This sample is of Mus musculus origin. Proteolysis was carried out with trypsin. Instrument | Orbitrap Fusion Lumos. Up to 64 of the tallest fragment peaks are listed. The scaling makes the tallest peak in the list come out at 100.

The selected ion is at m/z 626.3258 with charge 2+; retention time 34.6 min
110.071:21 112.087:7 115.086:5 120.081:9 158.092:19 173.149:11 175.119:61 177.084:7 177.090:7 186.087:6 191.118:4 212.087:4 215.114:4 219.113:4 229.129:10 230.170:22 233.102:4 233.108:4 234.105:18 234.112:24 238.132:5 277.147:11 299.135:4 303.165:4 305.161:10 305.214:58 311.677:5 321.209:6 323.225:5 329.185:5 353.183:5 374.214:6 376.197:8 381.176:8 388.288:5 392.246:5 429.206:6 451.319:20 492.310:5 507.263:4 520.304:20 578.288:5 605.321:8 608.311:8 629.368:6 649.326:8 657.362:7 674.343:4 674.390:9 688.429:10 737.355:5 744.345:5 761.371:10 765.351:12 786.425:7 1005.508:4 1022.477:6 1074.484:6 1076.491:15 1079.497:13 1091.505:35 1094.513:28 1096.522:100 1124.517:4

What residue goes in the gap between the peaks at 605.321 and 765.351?
Observed 160.030, residue mass 160.031, matched to cysteine (C) with carbamidomethylation.

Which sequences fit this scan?
[+304.2071]-GENC[+57.0215]IAAGR
Est. probability: 99%

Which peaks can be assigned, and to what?
175.12 -> y1; 305.21 -> whole tag; 158.09 -> y1-NH3; 765.35 -> b4; 761.37 -> y7; 605.32 -> b3; 112.09 -> imm. R-NH3; 374.21 -> y4; 744.35 -> y7-NH3; 737.36 -> a4; 215.11 -> y2-NH3

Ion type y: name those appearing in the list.
y1, y4 and y7.

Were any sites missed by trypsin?
No.

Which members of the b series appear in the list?
b3 and b4.

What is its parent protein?
Cytosolic 10-formyltetrahydrofolate dehydrogenase (Aldh1l1, Q8R0Y6), residues 704 to 712 (shared; other genes: 1).